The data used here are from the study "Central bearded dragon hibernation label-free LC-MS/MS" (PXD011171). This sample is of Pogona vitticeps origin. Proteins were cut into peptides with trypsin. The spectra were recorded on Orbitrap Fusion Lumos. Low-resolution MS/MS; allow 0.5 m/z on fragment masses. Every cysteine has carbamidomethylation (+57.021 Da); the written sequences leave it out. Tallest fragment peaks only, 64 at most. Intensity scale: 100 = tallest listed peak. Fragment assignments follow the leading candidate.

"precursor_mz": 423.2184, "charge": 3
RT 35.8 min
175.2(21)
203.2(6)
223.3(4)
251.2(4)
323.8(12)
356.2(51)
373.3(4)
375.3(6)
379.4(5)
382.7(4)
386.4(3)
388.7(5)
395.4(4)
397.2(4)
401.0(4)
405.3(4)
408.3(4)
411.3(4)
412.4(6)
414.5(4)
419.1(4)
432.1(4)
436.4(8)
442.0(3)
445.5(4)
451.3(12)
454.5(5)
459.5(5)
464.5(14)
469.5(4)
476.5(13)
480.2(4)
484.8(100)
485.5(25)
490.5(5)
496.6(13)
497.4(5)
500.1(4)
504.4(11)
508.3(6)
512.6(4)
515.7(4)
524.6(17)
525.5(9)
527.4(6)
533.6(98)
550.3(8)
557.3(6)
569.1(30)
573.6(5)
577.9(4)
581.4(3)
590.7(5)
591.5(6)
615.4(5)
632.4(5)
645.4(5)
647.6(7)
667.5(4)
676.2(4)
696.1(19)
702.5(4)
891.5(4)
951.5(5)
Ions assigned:
| m/z | ion |
|---|---|
| 175.2 | y1 |
| 203.2 | b2 |
| 323.8 | y9^3 |
| 356.2 | b7^2 or y10^3 |
| 397.2 | b4 |
| 436.4 | y8^2 |
| 484.8 | y9^2 |
| 524.6 | y10-H2O^2 |
| 533.6 | y10^2 |
| 557.3 | y5 |
| 569.1 | y11^2 |
Peptide: MAPPASRGPPMR
Certainty: high
Mods: none
Elemental formula: C53H90N18O14S2
Theoretical neutral mass: 1266.6325 Da
Cleavages seen: 6 of 11
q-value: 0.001
From protein: Coiled-coil-helix-coiled-coil-helix domain-containing protein 2 (CHCHD2, A0A6J0UFZ7)
Stretches of unproven order: A5-R7, G8-M11